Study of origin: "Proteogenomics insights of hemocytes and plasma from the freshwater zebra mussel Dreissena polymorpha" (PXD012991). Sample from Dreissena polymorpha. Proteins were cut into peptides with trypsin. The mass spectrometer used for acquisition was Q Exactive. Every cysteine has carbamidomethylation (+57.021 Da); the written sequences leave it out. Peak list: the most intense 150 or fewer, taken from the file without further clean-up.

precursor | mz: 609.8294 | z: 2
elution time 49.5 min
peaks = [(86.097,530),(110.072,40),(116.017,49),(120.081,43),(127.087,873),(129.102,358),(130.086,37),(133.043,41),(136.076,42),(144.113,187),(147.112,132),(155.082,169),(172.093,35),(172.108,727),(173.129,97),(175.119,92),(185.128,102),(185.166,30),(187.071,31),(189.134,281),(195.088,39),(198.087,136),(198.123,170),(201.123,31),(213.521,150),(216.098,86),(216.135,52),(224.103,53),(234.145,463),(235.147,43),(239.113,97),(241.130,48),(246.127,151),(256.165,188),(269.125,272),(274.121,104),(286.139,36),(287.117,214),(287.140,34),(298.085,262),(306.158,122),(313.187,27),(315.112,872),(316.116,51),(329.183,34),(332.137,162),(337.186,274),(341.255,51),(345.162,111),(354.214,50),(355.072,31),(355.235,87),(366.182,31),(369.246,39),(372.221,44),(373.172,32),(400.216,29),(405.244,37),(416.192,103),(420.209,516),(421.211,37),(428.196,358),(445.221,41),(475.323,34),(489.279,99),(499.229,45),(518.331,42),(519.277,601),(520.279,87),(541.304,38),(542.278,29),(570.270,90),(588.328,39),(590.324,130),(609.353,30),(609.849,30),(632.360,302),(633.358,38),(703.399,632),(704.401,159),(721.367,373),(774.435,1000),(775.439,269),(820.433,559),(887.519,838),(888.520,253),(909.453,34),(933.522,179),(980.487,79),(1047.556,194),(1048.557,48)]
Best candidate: K[Carbamyl]CLAAIVGESK
Certainty: strong
Mods: carbamylation on K1 | Calculated monoisotopic mass: 1217.6438 Da | Matched intensity: 58% | Bond coverage: 9 of 10
Assigned peaks:
| m/z | ion |
|---|---|
| 86.097 | imm L/I |
| 129.102 | y1-H2O |
| 130.086 | y1-NH3 |
| 133.043 | imm C(cam) |
| 144.113 | a1 |
| 147.112 | y1 |
| 185.128 | int. LA |
| 187.071 | int. GE |
| 216.135 | y2-H2O |
| 234.145 | y2 |
| 235.147 | y2 M+1 |
| 246.127 | int. CL-CO |
| 256.165 | int. LAA |
| 274.121 | int. CL |
| 286.139 | int. VGE |
| 315.112 | b2-NH3 |
| 316.116 | b2-NH3 M+1 |
| 332.137 | b2 |
| 345.162 | int. CLA |
| 355.235 | int. AAIV |
| 373.172 | int. VGES |
| 420.209 | y4 |
| 421.211 | y4 M+1 |
| 428.196 | b3-NH3 |
| 445.221 | b3 |
| 499.229 | b4-NH3 |
| 519.277 | y5 |
| 520.279 | y5 M+1 |
| 570.270 | b5-NH3 |
| 632.360 | y6 |
| 633.358 | y6 M+1 |
| 703.399 | y7 |
| 704.401 | y7 M+1 |
| 774.435 | y8 |
| 775.439 | y8 M+1 |
| 887.519 | y9 |
| 888.520 | y9 M+1 |
| 1047.556 | y10 |
| 1048.557 | y10 M+1 |